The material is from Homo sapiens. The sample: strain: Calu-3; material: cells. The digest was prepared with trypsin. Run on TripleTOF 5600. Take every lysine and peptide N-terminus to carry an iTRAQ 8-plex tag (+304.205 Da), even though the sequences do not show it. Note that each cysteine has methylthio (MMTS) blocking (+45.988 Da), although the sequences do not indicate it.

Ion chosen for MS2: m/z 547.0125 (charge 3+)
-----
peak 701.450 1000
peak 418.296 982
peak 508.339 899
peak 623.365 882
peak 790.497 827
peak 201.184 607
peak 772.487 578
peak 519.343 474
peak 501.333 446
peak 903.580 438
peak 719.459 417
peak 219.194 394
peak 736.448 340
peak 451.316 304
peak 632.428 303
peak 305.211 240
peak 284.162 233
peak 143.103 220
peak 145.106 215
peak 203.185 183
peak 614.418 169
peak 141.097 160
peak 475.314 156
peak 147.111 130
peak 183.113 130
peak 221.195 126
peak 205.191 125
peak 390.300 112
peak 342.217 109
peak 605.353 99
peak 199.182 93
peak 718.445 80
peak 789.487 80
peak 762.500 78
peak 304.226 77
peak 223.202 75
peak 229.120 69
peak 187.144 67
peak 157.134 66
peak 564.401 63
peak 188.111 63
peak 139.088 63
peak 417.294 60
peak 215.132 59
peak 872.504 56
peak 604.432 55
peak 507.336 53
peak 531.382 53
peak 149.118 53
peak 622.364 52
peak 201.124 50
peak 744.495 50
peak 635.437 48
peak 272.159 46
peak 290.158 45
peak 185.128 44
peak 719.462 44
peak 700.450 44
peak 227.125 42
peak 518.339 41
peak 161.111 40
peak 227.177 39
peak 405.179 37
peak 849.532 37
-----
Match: LTLSALIDGK
Reliability: toss-up
Competing matches: LTLSALLDGK (long shot)
I/L variants: identical fragment masses.
Observed mass: 1638.016 Da
Fragment annotation (best match):
- internal-AL-CO, 157.134
- internal-LS-H2O, 183.113
- internal-AL, 185.128
- internal-LI-CO, 199.182
- internal-LS, 201.124
- internal-LI, 227.177
- internal-ID, 229.120
- internal-LSA, 272.159
- tag ion, 305.211
- a1, 390.300
- b1, 418.296
- y1, 451.316
- b2-H2O, 501.333
- y2, 508.339
- b2, 519.343
- a3, 604.432
- y3-H2O, 605.353
- b3-H2O, 614.418
- y3, 623.365
- b3, 632.428
- b4-H2O, 701.450
- y4-H2O, 718.445
- b4, 719.462
- y4, 736.448
- a5, 762.500
- b5-H2O, 772.487
- b5, 790.497
- y5, 849.532
- b6, 903.580